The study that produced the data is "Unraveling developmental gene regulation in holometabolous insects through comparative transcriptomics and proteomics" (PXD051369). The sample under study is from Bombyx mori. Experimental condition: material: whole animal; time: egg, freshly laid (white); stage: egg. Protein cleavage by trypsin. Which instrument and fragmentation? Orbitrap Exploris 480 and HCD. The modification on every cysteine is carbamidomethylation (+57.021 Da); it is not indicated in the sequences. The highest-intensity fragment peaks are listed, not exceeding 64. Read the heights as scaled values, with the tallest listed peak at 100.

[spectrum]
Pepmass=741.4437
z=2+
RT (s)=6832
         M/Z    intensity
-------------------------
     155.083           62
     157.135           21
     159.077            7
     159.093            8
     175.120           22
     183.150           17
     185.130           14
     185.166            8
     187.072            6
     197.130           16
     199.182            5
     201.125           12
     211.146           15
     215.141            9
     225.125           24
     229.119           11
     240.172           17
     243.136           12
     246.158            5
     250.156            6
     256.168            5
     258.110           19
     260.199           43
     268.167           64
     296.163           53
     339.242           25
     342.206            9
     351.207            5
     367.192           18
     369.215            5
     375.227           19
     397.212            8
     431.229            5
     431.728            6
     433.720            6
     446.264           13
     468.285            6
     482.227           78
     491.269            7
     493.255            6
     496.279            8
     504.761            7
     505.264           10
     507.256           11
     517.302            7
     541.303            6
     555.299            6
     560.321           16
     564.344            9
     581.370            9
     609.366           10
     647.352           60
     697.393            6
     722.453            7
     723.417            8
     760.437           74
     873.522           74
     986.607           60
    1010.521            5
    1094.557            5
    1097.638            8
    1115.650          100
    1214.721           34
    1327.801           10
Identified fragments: 175.120 is y1, 246.158 is y2, 560.321 is y5, 647.352 is y6, 760.437 is y7, 873.522 is y8, 986.607 is y9, 1115.650 is y10, 1214.721 is y11, 1327.801 is y12, 155.083 is b2, 268.167 is b3, 496.279 is b5, 609.366 is b6, 722.453 is b7, 1097.638 is y10-H2O, 250.156 is b3-H2O, 240.172 is a3, 468.285 is a5, 581.370 is a6, 157.135 is internal IA-CO, 183.150 is internal PL-CO, 185.130 is internal IA, 201.125 is internal IS, 211.146 is internal PL, 215.141 is internal EL-CO, 225.125 is internal EL-H2O, 229.119 is internal VE, 243.136 is internal EL, 342.206 is internal LVE
Putative peptide: GPLVELLISSNIAR, probability 99%
Elemental formula: C66H116N18O20
Calculated mass: 1480.8613 Da
Mass error: +7.8 ppm
Share of listed intensity explained: 64%
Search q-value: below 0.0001
Observed mass: 1480.873 Da